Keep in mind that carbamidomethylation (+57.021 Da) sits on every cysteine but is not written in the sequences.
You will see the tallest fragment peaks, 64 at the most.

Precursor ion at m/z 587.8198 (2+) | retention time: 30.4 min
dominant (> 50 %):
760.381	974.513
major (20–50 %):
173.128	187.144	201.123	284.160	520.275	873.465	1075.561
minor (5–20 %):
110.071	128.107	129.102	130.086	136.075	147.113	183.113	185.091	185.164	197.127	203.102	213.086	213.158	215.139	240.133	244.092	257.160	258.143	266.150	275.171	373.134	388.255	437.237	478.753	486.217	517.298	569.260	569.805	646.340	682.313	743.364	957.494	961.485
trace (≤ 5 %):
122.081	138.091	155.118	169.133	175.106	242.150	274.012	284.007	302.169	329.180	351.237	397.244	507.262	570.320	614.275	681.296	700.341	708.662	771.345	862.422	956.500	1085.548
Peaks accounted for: y1 147.113, y2 275.171, y3 388.255, y4 517.298, y5 646.340, y6 760.381, y7 873.465, y7²⁺ 437.237, y8 974.513, y9 1075.561, b2 201.123, b3 302.169, y1-H2O 129.102, y1-NH3 130.086, y2-H2O 257.160, y2-NH3 258.143, y8-H2O 956.500, y8-NH3 957.494, y8-H2O²⁺ 478.753, b2-H2O 183.113, b3-H2O 284.160, b4-H2O 397.244, a2 173.128, internal-TT-CO 175.106, internal-TT-H2O 185.091, internal-TI-CO 187.144, internal-TI-H2O 197.127, internal-TT 203.102, internal-TI 215.139, internal-IQ 242.150, internal-NQ[+0.9840] 244.092, internal-TIN 329.180, internal-NQ[+0.9840]E 373.134, internal-INQ[+0.9840]E 486.217
Possible sequences:
1. VTTINQ[+0.9840]EIQK - 98%
Modified residues: deamidation on Q6; Explained intensity: 77%; Bond coverage: 9 of 9; Protein: Kinetochore protein Nuf2 (NUF2, Q9BZD4); Position in protein: 391-400; Neutral mass: 1173.625 Da; Residues whose order the peaks leave open: none

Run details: organism=Homo sapiens. The peptides result from digestion with trypsin. These are HCD spectra.